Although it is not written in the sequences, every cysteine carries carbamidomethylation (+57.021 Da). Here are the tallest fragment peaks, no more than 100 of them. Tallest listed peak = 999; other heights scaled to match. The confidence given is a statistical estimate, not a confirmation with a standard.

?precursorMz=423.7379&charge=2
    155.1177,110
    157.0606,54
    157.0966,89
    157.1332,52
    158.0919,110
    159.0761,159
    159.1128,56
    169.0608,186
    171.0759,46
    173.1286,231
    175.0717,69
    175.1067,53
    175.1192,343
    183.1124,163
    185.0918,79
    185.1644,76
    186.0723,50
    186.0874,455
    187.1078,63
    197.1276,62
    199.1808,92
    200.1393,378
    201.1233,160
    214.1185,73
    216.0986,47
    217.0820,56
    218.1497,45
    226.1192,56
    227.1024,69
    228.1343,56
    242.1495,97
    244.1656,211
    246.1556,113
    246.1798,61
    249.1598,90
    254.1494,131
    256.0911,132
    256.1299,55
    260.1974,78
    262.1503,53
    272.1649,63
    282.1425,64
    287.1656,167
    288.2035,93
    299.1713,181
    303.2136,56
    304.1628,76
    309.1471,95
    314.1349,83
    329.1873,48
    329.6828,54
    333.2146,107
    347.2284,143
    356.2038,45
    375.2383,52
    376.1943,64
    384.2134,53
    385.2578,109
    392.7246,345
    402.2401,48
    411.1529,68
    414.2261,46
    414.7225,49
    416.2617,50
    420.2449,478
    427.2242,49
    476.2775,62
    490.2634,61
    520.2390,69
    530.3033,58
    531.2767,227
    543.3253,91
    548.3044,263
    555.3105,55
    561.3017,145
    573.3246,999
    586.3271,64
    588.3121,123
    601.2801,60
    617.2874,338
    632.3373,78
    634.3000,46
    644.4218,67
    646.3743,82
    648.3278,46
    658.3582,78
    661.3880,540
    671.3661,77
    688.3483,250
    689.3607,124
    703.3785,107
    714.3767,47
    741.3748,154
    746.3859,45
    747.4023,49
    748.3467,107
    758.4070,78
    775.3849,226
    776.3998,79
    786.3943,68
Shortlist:
* ANLQSSVK: almost certain
Elemental formula: C35H63N11O13; Calculated mass: 845.4607 Da; Error: +0.7 ppm; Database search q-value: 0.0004; Residues whose order the peaks leave open: A1-N2, V7-K8
Identified fragments: {"a2": 158.0919, "b2-17": 169.0608, "b2": 186.0874, "y2": 246.1798, "b3-17": 282.1425, "b3": 299.1713, "y3": 333.2146, "y4": 420.2449, "y5-17": 531.2767, "y5": 548.3044, "y6": 661.3880, "y7-17": 758.4070}

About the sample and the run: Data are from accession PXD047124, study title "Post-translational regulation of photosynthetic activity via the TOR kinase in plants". The sample was prepared from Nicotiana benthamiana. Recorded for this sample: material: leaf; treatment: biotin labelling; time: 2 h; extract: streptavidin enrichment of biotinylated proteins. Proteins were subjected to digestion with trypsin. Acquisition: HCD on Q Exactive.